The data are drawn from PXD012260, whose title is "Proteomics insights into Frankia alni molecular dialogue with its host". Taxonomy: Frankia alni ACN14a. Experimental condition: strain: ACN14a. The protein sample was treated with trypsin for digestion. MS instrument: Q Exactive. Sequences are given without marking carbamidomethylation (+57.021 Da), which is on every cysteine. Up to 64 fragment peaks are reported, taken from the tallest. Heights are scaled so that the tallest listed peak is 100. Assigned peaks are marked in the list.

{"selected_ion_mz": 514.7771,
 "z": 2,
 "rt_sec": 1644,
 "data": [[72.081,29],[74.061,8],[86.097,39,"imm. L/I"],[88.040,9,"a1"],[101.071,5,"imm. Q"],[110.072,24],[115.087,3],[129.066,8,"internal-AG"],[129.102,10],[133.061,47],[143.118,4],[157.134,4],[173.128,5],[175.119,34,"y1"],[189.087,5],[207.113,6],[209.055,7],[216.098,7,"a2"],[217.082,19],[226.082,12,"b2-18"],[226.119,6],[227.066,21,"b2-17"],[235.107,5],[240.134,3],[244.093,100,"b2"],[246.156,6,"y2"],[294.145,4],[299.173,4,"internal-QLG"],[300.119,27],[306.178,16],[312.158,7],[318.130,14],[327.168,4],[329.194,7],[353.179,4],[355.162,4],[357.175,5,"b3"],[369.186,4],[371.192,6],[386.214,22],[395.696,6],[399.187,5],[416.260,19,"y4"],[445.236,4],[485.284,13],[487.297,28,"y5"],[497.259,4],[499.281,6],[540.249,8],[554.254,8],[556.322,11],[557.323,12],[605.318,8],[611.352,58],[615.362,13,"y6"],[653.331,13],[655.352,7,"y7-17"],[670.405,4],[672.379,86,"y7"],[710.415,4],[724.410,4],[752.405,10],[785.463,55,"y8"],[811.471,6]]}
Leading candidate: DQLGQAGLAR - 99%
Molecular formula: C42H73N15O15; Theoretical neutral mass: 1027.5411 Da; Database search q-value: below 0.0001; Precursor neutral mass: 1027.540 Da; Order not fixed by the main ion series: D1-Q2, G7-L8
Probably mixed in: TDTVPPIER [z=2] - 217.082: b2; 318.130: b3; 611.352: y5; 710.415: y6; 811.471: y7